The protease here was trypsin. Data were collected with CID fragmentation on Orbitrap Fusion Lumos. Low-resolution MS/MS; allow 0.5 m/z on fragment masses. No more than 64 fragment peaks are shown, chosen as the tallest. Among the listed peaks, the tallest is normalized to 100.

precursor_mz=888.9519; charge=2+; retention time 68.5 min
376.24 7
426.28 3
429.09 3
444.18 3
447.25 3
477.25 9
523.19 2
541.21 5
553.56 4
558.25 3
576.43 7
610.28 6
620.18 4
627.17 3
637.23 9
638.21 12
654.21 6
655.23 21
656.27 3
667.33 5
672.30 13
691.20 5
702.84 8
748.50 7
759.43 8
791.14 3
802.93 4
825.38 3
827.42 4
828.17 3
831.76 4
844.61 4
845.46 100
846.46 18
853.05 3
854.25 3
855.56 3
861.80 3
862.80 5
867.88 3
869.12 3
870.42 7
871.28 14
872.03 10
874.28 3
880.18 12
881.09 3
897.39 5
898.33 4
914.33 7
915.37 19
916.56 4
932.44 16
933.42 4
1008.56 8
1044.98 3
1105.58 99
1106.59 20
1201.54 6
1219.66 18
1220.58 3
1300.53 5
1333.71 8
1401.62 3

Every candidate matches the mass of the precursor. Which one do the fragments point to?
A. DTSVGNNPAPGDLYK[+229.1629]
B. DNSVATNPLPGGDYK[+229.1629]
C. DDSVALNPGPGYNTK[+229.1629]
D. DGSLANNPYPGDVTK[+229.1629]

(D)

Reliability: near certain
Labelled peaks: y1 at 376.24; b5-H2O at 426.28; b5 at 444.18; y2 at 477.25; b6-NH3 at 541.21; b6 at 558.25; y3 at 576.43; b7-H2O at 654.21; b7-NH3 at 655.23; b7-NH3 13C at 656.27; y10++ at 667.33; b7 at 672.30; y11++ at 702.84; y5 at 748.50; y12++ at 759.43; y13++ at 802.93; y6-H2O at 827.42; y6 at 845.46; y6 13C at 846.46; precursor-H2O++ at 880.18; b9-H2O at 914.33; b9-NH3 at 915.37; b9-NH3 13C at 916.56; b9 at 932.44; b9 13C at 933.42; y7 at 1008.56; y8 at 1105.58; y8 13C at 1106.59; b12 at 1201.54; y9 at 1219.66; y9 13C at 1220.58; b13 at 1300.53; y10 at 1333.71; b14 at 1401.62